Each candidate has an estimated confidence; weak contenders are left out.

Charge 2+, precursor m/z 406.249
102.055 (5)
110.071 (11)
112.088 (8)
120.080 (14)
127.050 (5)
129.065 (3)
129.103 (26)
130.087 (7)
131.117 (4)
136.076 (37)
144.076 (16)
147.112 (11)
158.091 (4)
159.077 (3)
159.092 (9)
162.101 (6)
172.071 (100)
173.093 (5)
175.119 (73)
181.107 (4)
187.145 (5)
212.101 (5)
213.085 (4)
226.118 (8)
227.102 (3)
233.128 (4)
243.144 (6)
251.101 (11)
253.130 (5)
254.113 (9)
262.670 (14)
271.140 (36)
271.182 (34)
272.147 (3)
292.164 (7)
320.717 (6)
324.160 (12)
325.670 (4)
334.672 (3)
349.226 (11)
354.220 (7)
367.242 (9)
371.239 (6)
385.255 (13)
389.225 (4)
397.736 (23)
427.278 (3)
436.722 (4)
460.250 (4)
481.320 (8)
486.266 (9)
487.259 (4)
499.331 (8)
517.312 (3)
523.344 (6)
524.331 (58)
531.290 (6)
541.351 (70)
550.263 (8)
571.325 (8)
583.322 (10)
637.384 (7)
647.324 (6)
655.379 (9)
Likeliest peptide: NGVPLRR
How sure: 80%
Observed mass: 810.483 Da
Fragment assignments:
- imm. R-NH3, 112.088
- a2, 144.076
- y1-NH3, 158.091
- b2, 172.071
- y1, 175.119
- a3, 243.144
- b3-H2O, 253.130
- b3-NH3, 254.113
- y4-NH3++, 262.670
- b3, 271.140
- y4++, 271.182
- y5++, 320.717
- y6++, 349.226
- int(PLR), 367.242
- precursor-NH3++, 397.736
- y3-NH3, 427.278
- y4-H2O, 523.344
- y4-NH3, 524.331
- y4, 541.351
- b6, 637.384

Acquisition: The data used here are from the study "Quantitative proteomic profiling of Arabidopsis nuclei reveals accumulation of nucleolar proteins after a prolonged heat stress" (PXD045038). The sample comes from Arabidopsis thaliana. The study asks how heat stress changes the nuclear proteome of Arabidopsis seedlings. Nuclei were isolated from 15-day-old Col-0 seedlings at 22 °C, after 37 °C for 4 h or 24 h, and after 24 h recovery at 22 °C, with three biological replicates each, and analysed by label-free quantification. Cleaved with trypsin. Data acquired on Q Exactive Plus.